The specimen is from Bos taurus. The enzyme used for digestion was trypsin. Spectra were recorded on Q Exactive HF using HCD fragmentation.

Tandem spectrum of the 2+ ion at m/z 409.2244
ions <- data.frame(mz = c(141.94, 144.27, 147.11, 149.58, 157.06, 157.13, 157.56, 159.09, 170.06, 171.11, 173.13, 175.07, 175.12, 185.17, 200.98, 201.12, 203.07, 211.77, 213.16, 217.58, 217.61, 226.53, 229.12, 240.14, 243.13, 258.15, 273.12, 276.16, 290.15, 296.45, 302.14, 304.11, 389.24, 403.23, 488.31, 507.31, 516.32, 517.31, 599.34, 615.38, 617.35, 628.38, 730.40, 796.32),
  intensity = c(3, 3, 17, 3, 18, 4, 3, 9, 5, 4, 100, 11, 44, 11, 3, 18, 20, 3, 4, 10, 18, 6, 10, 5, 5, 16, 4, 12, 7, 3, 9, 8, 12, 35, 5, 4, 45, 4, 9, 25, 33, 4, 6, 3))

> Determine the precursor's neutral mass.
816.434 Da, obtained as 2 × (m/z − 1.00728).

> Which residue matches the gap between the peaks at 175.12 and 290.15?
Gap: 115.03 | Match: aspartate (D) | Residue mass: 115.03

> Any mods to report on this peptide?
No, none.

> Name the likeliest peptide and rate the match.
SDVILDR
Match confidence: very strong, 99%

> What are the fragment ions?
- y1, 175.12
- y2, 290.15
- y3, 403.23
- y4, 516.32
- y5, 615.38
- b2, 203.07
- b3, 302.14
- y2-NH3, 273.12
- a2, 175.07

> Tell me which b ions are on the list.
b2 and b3.

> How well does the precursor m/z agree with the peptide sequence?
Using the theoretical m/z of 409.2243, one obtains an error of +0.1 ppm.

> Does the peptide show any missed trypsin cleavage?
Zero missed sites.